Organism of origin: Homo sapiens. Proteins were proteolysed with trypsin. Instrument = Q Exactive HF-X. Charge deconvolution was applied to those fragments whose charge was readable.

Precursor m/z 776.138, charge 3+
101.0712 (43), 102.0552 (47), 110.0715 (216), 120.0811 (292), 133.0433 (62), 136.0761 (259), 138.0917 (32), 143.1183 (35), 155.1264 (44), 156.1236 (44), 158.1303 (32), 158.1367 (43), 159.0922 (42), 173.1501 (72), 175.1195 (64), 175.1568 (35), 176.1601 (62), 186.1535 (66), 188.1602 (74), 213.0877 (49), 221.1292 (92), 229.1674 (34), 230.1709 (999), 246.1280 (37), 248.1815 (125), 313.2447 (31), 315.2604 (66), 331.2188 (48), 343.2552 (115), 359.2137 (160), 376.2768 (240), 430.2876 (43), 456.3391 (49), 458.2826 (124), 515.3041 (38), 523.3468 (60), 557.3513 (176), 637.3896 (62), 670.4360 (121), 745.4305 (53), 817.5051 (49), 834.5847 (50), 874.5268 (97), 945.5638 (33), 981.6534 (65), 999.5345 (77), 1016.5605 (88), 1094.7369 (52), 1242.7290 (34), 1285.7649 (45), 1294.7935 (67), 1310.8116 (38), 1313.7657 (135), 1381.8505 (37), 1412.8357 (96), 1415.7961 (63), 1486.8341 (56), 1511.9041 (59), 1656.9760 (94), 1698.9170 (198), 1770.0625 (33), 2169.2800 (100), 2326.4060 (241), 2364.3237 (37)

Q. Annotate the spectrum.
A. Imm-E = 102.0552, Imm-F = 120.0811, tag ion = 230.1709, a1 = 331.2188, b1 = 359.2137, y1 = 376.2768, a2 = 430.2876, b2 = 458.2826, b3 = 557.3513, b4 = 670.4360, b5 = 817.5051, y3 = 834.5847, b6 = 874.5268, b7 = 945.5638, y4 = 981.6534, y5 = 1094.7369, y7 = 1310.8116, y8 = 1381.8505, y11 = 1656.9760, y12 = 1770.0625, parent = 2326.4060

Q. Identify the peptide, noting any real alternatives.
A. [TMT6plex]-EVVIFGAASELFTK[TMT6plex]K[TMT6plex], probability 99%

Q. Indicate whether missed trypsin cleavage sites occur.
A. 1 left uncut: after K14.

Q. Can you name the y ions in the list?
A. y1, y3, y4, y5, y7, y8, y11 and y12.